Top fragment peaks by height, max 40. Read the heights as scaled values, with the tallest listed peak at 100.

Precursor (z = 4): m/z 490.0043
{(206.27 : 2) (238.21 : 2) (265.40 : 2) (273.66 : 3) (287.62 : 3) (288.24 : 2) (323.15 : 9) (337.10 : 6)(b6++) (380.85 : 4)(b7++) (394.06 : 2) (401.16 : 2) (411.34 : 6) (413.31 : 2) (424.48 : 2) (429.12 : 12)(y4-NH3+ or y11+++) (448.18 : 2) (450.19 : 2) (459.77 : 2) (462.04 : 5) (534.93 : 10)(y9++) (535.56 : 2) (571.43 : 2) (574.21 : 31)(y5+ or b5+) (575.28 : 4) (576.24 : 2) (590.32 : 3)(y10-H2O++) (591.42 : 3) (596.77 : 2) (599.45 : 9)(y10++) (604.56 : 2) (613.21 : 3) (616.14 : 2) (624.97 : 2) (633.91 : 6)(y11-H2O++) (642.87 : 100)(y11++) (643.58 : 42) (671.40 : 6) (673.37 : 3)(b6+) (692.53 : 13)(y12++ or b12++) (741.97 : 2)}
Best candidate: (cam)-KAAM(ox)VVSEEDHLKAEAR, 60%; K(cam)AAM(ox)VVSEEDHLKAEAR, 15%; another sequence or form, 25%
Precursor neutral mass: 1955.988 Da

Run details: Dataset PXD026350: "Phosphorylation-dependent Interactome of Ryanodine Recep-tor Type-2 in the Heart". The sample originates from Mus musculus. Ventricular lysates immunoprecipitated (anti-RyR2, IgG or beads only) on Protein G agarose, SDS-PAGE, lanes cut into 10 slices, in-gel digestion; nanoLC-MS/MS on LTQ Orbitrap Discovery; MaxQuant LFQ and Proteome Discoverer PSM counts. Sample details: material: heart ventricle lysate. Enzyme: trypsin. Spectra from LTQ Orbitrap Discovery, fragmentation method CID. Fragment m/z values are accurate only to about 0.5.